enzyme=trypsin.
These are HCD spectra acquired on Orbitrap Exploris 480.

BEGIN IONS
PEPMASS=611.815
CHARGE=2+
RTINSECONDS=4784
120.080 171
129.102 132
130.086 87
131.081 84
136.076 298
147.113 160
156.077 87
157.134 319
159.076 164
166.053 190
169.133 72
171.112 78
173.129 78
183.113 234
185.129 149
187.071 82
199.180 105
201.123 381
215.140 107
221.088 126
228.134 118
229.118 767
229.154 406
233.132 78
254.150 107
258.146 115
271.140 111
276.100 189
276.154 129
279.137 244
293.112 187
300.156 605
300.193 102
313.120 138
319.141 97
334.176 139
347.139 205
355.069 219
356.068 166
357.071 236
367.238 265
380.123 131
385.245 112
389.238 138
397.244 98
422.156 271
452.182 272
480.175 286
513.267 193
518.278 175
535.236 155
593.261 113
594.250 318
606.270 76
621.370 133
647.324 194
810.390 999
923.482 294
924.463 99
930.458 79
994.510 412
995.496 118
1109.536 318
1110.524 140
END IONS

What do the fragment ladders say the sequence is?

A neutral mass of 1221.615 Da follows from the precursor at m/z 611.815 with charge 2+.

y ions: C-terminus first, starting mass water plus a proton (19.018):
y1 147.113: +128.095 = K
y2 276.154: +129.041 = E
y3 389.238: +113.084 = L/I
y4 518.278: +129.040 = E
y5 647.324: +129.046 = E
y6 810.390: +163.066 = Y
y7 923.482: +113.092 = L/I
y8 994.510: +71.028 = A
y9 1109.536: +115.026 = D
Delta (MH+ - last y): 113.09 = L/I

The b-ion series, read from the N-terminus, with a start of 1.007 (one proton):
b2 229.118: +228.111 = a gap that could be D + L/I, or E + V, or M + P
b3 300.156: +71.038 = A

Peptide matched to the spectrum: LDAIYEEIEK, computed mass 1221.613 Da. The steps do not tell L from I, so the letters chosen there are not shown by the ladders.

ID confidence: 0.99
Labelled peaks: 129.10 (y1-H2O), 130.09 (y1-NH3), 136.08 (Y immonium), 147.11 (y1), 201.12 (a2), 229.12 (b2), 258.15 (y2-H2O), 276.15 (y2), 300.16 (b3), 389.24 (y3), 422.16 (internal YEE), 518.28 (y4), 535.24 (internal IYEE), 647.32 (y5), 810.39 (y6), 923.48 (y7), 994.51 (y8), 1109.54 (y9)